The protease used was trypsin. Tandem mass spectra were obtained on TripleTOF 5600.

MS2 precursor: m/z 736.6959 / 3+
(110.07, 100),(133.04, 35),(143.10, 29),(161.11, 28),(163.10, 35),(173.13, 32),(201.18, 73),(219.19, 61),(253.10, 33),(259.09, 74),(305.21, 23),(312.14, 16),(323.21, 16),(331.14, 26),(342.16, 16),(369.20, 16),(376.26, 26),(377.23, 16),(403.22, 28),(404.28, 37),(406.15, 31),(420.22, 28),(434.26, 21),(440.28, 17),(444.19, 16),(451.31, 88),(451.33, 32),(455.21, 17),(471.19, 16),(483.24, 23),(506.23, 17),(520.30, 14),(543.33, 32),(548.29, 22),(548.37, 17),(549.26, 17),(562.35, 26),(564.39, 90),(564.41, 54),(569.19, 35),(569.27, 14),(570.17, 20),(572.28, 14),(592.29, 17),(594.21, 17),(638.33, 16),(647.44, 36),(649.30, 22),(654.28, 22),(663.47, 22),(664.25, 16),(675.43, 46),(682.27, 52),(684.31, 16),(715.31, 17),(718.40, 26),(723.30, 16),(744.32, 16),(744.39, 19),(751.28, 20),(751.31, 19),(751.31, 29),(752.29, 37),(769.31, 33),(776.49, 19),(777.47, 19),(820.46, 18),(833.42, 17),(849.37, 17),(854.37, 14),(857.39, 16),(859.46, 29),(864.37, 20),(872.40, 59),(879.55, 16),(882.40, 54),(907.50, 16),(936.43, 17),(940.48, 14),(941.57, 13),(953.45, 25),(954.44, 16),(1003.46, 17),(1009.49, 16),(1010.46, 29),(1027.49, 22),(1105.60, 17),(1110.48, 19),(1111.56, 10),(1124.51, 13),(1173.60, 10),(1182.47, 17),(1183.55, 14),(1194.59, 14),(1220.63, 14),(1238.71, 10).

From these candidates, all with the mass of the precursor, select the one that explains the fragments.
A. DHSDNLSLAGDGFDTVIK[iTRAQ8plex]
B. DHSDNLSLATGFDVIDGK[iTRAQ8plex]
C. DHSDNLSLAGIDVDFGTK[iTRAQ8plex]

Answer: A (DHSDNLSLAGDGFDTVIK[iTRAQ8plex]). Matching the b and y ions to the spectrum gives 11 for A, 6 for B and 7 for C.

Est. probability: 0.99
Identified fragments:
H immonium: 110.07
y2: 564.41
b8: 882.40
b6: 682.27
b7-17: 752.29
b5: 569.19
b2: 253.10
b7: 769.31
b10: 1010.46
intact tag: 305.21
y3: 663.47
b8-18: 864.37
b7-18: 751.31
y13^2: 820.46
y5^2: 440.28
y5: 879.55